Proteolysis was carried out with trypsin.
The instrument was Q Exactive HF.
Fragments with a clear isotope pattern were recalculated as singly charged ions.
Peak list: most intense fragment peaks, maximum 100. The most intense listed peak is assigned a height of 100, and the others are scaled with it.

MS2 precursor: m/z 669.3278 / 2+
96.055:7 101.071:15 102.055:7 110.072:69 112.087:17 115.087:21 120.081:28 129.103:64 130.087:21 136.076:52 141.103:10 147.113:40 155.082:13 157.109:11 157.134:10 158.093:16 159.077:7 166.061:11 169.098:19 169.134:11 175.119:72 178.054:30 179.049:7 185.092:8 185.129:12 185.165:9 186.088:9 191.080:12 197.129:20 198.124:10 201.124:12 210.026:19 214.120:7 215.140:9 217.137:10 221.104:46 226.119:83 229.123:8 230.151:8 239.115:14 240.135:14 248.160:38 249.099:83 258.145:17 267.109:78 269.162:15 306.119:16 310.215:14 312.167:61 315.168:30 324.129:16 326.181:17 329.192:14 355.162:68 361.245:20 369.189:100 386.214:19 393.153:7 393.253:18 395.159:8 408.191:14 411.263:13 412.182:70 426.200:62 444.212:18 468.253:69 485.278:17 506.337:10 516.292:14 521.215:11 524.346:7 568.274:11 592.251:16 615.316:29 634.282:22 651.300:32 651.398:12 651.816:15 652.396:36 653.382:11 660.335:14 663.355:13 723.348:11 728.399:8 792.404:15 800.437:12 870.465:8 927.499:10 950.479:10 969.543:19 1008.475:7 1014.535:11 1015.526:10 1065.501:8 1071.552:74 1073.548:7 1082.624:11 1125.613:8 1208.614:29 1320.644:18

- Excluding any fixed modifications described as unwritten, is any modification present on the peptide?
  None.

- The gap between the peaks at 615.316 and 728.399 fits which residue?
  The separation is 113.083, consistent with leucine or isoleucine (L/I) at residue mass 113.084.

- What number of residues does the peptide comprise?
  Peptide length = 13 residues.

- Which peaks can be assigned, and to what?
  a1 102.055, imm. H 110.072, imm. F 120.081, y1-H2O 129.103, y1-NH3 130.087, imm. Y 136.076, y1 147.113, y2-H2O 230.151, a2 239.115, y2 248.160, b2-H2O 249.099, b2 267.109, b3-H2O 306.119, b3 324.129, b4-H2O 393.153, y4 468.253, b6-H2O 521.215, b7-H2O 592.251, y5 615.316, prec-H2O^2 660.335, b8 723.348, y6 728.399, y8 870.465, y9 927.499, y10 1014.535, y11 1071.552, y12 1208.614

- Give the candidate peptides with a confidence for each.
  * EHGSGAALFGYTK - 0.99

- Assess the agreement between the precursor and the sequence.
  Using the theoretical m/z of 669.3279, one obtains an error of -0.1 ppm.

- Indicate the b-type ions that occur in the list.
  b2, b3 and b8.

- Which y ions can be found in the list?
  y1, y2, y4, y5, y6, y8, y9, y10, y11 and y12.